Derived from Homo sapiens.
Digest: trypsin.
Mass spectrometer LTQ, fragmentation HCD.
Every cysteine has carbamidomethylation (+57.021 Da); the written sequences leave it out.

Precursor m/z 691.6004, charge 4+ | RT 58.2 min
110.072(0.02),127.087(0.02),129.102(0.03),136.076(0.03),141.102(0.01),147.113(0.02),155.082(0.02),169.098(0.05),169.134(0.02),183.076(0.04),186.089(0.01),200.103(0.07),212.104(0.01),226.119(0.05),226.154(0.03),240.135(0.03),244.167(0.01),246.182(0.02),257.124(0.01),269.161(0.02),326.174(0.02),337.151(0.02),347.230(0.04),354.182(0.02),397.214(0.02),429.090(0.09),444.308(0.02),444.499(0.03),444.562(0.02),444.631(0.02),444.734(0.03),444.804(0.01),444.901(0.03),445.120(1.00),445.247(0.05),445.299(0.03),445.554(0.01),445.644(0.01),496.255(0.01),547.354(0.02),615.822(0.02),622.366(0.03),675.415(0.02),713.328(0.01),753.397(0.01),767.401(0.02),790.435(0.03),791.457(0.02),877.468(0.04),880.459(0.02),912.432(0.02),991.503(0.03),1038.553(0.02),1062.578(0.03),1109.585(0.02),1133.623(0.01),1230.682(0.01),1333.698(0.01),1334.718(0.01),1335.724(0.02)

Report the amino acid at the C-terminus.
Lysine (K)

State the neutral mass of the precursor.
2762.372 Da; that is (m/z − 1.00728) times 4.

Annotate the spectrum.
y1-H2O = 129.102, y1 = 147.113, b2-NH3 = 183.076, b2 = 200.103, y2 = 246.182, b3 = 257.124, b4-NH3 = 337.151, y3 = 347.230, b4 = 354.182, b6 = 496.255, y5 = 547.354, y12^2+ = 615.822, y6 = 675.415, y7 = 790.435, y8 = 877.468, y9 = 991.503, b14 = 1333.698

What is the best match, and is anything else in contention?
1. AQGPAASAEEPKPVEAPAANSDQTVTVK (confidence 99%)

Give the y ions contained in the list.
y1, y2, y3, y5, y6, y7, y8, y9 and y12.

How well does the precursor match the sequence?
Compared with the calculated m/z (691.6003), the error amounts to +0.1 ppm.

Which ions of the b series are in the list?
b2, b3, b4, b6 and b14.

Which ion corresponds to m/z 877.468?
The peak at m/z 877.468 is assigned to y8, which represents the last 8 residues (SDQTVTVK), charge 1+.